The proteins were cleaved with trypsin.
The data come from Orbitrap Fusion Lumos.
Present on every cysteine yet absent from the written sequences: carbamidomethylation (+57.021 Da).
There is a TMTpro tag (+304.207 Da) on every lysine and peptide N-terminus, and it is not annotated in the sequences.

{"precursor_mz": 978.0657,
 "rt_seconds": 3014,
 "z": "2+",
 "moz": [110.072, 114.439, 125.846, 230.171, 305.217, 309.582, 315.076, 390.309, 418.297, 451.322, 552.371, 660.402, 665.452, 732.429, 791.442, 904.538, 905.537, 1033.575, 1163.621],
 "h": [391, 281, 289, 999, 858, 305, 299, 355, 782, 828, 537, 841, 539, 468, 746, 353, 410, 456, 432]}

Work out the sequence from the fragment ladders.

The precursor is at m/z 978.0657, its charge is 2+, and its neutral mass is 1954.117 Da.

Here is the y series, read from the C-terminus and starting from water plus a proton (19.018):
y1 451.322: +432.304 = K(+304.21)
y2 552.371: +101.049 = T
y3 665.452: +113.081 = L/I
The whole peptide (MH+) lies 1289.67 above the last y ion, matching unidentified residues

b ladder, read from the N-terminal end, beginning with a proton (1.007):
b1 418.297: +417.290 = L/I with the terminal +304.21
b3 660.402: +242.105 = perhaps N + Q (order unknown)
b4 791.442: +131.040 = M
b5 904.538: +113.096 = L/I
b6 1033.575: +129.037 = E

Between the cleavages of b 1033.575 and y 665.452, by the precursor mass: 257.10 = perhaps A + W, or E + Q (order unknown)

Reading, N- to C-terminus: L<gap 242.105>MLE<gap 257.10>LTK (unresolved stretches are given as masses). Leu and Ile weigh the same, so both are written L.

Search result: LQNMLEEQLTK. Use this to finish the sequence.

242.105 Da is QN, whose residues add up to 242.102.
257.10 Da is EQ, whose residues add up to 257.101.
The peptide's calculated mass is 1954.105 Da.

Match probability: 0.99
Identified fragments:
m/z 305.217: whole tag
m/z 660.402: b3
m/z 451.322: y1
m/z 418.297: b1
m/z 791.442: b4
m/z 665.452: y3
m/z 552.371: y2
m/z 1033.575: b6
m/z 905.537: y5-17
m/z 390.309: a1
m/z 904.538: b5